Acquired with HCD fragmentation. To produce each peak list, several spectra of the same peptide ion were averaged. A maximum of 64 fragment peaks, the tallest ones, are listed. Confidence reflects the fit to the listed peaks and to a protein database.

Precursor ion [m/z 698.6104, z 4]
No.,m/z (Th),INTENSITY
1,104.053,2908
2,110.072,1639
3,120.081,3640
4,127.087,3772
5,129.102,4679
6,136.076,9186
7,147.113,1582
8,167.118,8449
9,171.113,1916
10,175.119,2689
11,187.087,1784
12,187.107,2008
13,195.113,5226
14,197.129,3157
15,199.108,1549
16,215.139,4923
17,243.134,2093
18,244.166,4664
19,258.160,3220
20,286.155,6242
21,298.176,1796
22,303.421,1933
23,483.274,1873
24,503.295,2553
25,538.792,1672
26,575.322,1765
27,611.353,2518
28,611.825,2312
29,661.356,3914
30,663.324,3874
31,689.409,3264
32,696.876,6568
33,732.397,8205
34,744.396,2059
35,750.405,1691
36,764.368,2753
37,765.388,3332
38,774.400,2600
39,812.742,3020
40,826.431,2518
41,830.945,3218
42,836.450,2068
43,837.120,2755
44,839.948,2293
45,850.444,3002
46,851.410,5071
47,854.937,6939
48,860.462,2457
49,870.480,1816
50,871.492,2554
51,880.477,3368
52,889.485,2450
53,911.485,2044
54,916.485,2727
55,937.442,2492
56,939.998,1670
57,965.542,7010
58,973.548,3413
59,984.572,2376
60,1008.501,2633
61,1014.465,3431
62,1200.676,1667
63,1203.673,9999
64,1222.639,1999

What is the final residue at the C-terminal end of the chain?
R, that is, arginine.

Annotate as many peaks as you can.
175.119 is y1 +R | 503.295 is y4 +TLN | 663.324 is y5 +C(cam) | 764.368 is y6 +T | 851.410 is y7 +S | 1014.465 is y8 +Y | 939.998 is y17(2+) | 774.400 is y21(3+) | 812.742 is y22(3+) +D | 850.444 is y23(3+) +I | 243.134 is b2 +EL | 839.948 is b16(2+) | 889.485 is b17(2+) +V | 830.945 is b16-H2O(2+) | 880.477 is b17-H2O(2+) | 215.139 is a2 | 110.072 is immonium H | 120.081 is immonium F | 136.076 is immonium Y

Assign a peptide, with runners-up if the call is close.
ELIDSAFHALRPGGTLVYSTC(cam)TLNR (confidence 99%)

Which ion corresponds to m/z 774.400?
What appears at m/z 774.400 is y21(3+), namely the last 21 residues (SAFHALRPGGTLVYSTCTLNR), charge 3+.

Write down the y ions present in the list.
y1, y4, y5, y6, y7, y8, y17, y21, y22 and y23.

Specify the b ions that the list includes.
b2, b16 and b17.